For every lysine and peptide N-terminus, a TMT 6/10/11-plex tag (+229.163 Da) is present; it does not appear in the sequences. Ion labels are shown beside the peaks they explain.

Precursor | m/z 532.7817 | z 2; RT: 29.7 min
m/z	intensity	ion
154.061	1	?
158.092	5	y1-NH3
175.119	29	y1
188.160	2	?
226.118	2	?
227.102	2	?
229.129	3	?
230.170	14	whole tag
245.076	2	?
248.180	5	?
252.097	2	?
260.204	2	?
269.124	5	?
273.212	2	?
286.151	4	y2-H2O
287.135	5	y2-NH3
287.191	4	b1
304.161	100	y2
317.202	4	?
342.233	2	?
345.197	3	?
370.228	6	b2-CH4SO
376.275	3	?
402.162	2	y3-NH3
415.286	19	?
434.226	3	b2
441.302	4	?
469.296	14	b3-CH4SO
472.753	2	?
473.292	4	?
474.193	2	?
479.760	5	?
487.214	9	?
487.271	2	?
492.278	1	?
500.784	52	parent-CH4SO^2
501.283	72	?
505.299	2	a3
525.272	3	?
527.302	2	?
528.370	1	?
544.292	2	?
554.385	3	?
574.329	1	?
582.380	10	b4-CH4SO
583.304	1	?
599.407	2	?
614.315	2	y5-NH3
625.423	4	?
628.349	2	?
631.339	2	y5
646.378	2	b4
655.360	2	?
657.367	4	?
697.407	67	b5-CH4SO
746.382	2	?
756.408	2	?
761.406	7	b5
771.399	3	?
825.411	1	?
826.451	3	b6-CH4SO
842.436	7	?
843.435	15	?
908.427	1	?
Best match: GM(+15.99)VIDER
Estimated confidence: confident
Alternatives: -
Calculated mass: 1063.5535 Da
Matched intensity: 61%
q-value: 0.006
Precursor neutral mass: 1063.549 Da
Residues the ladder does not order: V3-I4

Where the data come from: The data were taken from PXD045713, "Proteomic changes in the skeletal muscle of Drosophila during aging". Taxonomy: Drosophila melanogaster. Experimental condition: run type: fraction series; strain: w1118; material: thorax (skeletal muscle), male; mixed conditions: age 1 week and 8 weeks; fraction: 10. Peptides were generated by digestion with trypsin. Which instrument and fragmentation? Orbitrap Fusion and HCD.